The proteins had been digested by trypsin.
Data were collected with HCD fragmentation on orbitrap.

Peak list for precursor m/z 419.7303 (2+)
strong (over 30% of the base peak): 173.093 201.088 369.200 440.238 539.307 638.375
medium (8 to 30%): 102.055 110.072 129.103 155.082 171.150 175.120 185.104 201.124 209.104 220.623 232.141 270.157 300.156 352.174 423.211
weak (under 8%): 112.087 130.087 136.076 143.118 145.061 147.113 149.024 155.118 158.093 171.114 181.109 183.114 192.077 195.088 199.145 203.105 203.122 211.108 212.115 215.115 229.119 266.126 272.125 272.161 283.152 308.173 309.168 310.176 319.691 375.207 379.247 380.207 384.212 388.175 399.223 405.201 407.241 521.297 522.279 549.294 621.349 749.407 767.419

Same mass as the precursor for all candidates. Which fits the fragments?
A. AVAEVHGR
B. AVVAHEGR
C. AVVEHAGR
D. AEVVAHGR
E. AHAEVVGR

Answer D: AEVVAHGR.

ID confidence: 99%
Peak assignments:
- immonium E, 102.055
- immonium H, 110.072
- immonium R-NH3, 112.087
- int. VA-CO, 143.118
- y1-NH3, 158.093
- int. VA, 171.114
- int. VV-CO, 171.150
- a2, 173.093
- y1, 175.120
- int. AH-CO, 181.109
- int. HG, 195.088
- int. VV, 199.145
- b2, 201.088
- int. EV-CO, 201.124
- int. AH, 209.104
- int. EV-H2O, 211.108
- y2-NH3, 215.115
- y4++, 220.623
- int. EV, 229.119
- y2, 232.141
- int. AHG, 266.126
- y5++, 270.157
- a3, 272.161
- b3, 300.156
- int. VAH, 308.173
- y6++, 319.691
- y3-NH3, 352.174
- y3, 369.200
- y7-H2O++, 375.207
- y7++, 384.212
- b4, 399.223
- int. VVAH, 407.241
- y4-NH3, 423.211
- y4, 440.238
- y5-NH3, 522.279
- y5, 539.307
- y6-NH3, 621.349
- y6, 638.375
- y7-H2O, 749.407
- y7, 767.419